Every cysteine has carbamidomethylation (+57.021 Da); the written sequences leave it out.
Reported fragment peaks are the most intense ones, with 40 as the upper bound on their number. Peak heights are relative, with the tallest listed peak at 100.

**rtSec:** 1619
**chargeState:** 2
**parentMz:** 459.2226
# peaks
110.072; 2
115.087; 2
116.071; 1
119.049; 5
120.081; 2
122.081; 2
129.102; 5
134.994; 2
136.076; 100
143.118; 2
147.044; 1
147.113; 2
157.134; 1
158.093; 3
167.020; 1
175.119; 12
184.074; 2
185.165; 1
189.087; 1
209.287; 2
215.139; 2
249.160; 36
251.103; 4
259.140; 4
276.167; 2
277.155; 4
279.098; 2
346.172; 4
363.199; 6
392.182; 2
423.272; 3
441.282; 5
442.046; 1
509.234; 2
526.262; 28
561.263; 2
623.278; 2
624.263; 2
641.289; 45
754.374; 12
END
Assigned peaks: 136.08 (imm Y); 641.29 (y5); 249.16 (a2); 526.26 (y4); 175.12 (y1); 754.37 (y6); 363.20 (y3); 346.17 (y3-NH3); 277.16 (b2); 251.10 (YS internal); 158.09 (y1-NH3); 276.17 (y2); 279.10 (DY internal); 624.26 (b5-H2O); 392.18 (b3); 623.28 (y5-H2O); 509.23 (y4-NH3); 189.09 (ST internal)
Assignment: YLDYSTR [confident, 99%]
Modified residues: none
Theoretical neutral mass: 916.4290 Da
Precursor error: +1.7 ppm
Explained intensity: 84%
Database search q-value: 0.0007
Residues whose order the peaks leave open: none

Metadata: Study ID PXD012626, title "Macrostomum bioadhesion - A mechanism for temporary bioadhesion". Material from Macrostomum lignano was analysed. Recorded for this sample: strain: DV1. The protease used was trypsin. The spectra come from Q Exactive, and fragmentation was by HCD.